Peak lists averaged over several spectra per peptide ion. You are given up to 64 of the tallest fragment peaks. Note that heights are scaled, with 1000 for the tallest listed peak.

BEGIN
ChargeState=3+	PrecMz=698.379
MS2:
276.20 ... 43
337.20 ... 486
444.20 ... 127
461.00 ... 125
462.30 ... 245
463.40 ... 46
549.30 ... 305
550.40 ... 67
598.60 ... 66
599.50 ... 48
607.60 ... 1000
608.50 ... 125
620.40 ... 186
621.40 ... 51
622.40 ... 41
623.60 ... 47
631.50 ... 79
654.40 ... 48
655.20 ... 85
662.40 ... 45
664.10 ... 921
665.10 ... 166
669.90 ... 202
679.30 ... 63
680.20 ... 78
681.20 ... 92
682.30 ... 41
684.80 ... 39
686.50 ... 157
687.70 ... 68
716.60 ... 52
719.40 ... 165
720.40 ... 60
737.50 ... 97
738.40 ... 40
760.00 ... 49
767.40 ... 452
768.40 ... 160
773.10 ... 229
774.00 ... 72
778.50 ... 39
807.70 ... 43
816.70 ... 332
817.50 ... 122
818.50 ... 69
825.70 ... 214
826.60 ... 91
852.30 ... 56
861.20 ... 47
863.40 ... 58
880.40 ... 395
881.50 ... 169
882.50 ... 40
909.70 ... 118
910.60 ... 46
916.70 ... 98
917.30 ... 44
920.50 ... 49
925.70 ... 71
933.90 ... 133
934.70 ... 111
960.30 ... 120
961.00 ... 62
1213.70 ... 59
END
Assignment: DQEAPLIIPGLQVVASDATR
Chance of being right: 99%
Elemental formula: C91H153N25O31; Theoretical neutral mass: 2092.1164 Da; Backbone bonds with an ion: 12 of 19; Order not fixed by the main ion series: D1-Q2, P5-L6, P9-V13, D17-A18
Annotated peaks: 276.20 is y2 | 462.30 is y4 | 549.30 is y5 | 620.40 is y6 | 719.40 is y7 | 1213.70 is y12 | 607.60 is y12^2+ | 664.10 is y13^2+ | 825.70 is y16^2+ | 861.20 is y17^2+ | 925.70 is y18^2+ | 444.20 is b4 | 654.40 is b6 | 767.40 is b7 | 880.40 is b8 | 737.50 is b14^2+ | 773.10 is b15^2+ | 816.70 is b16^2+ | 909.70 is b18^2+ | 960.30 is b19^2+ | 916.70 is y18-18^2+ | 863.40 is b8-17 | 463.40 is y4 iso1 | 550.40 is y5 iso1 | 621.40 is y6 iso1 | 768.40 is b7 iso1 | 881.50 is b8 iso1

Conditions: Sample origin: Rattus norvegicus. For these spectra the fragmentation method was CID. MS2 resolution: low (0.5 m/z tolerance).